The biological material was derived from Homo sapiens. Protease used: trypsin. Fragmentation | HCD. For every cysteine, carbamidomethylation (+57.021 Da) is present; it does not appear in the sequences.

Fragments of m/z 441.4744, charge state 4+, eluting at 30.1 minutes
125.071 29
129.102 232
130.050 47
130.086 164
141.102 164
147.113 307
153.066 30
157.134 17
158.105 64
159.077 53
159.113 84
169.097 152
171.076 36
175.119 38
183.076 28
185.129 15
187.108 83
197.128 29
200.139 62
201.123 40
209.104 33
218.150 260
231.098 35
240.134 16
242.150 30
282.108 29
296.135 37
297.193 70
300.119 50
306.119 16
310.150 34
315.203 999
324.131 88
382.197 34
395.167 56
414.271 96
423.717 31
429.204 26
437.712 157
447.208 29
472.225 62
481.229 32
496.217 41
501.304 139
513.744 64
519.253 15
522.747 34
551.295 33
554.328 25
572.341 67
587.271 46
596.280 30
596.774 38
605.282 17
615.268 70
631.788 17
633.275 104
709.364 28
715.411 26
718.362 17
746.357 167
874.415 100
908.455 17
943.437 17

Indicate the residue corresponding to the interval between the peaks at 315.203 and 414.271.
The residue mass of valine (V) is 99.068, which matches the gap of 99.068.

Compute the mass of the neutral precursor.
The m/z less the proton mass (1.00728), all multiplied by 4, is 1761.868 Da.

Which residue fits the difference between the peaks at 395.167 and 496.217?
gap=101.050; residue=threonine (T); residue mass=101.048

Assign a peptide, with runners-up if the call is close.
1. DAHATHLQSTEASVPAK - 99%

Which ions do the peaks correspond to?
y1 +K = 147.113, y2 +A = 218.150, y3 +P = 315.203, y3++ = 158.105, y4 +V = 414.271, y5 +S = 501.304, y6 +A = 572.341, b3 +DAH = 324.131, b4 +A = 395.167, b5 +T = 496.217, b6 +H = 633.275, b7 +L = 746.357, b8 +Q = 874.415, b8++ = 437.712, b9++ +S = 481.229, b11++ +TE = 596.280, b12++ +A = 631.788, y1-H2O = 129.102, y1-NH3 = 130.086, y2-H2O = 200.139, y2-NH3 = 201.123, y3-H2O = 297.193, y5-H2O++ = 242.150, y6-H2O = 554.328, b3-H2O = 306.119, b6-H2O = 615.268, b8-NH3++ = 429.204, b9-H2O = 943.437, b9-H2O++ = 472.225, b10-H2O++ = 522.747, b11-H2O++ = 587.271, a2 = 159.077, a3 = 296.135, a6 = 605.282, a7 = 718.362, int. PA-CO = 141.102, int. SV-CO = 159.113, int. PA = 169.097, int. SV = 187.108, int. VP = 197.128, int. AH = 209.104, int. TE = 231.098, int. HAT = 310.150, int. HATH = 447.208

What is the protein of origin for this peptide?
Homeobox protein TGIF2LX (TGIF2LX, Q8IUE1), residues 129 to 145; the same sequence is also encoded elsewhere (other genes: 1).

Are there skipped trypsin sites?
Count: 0.

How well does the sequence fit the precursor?
Calculation gives m/z 441.4734, hence an error of +2.2 ppm.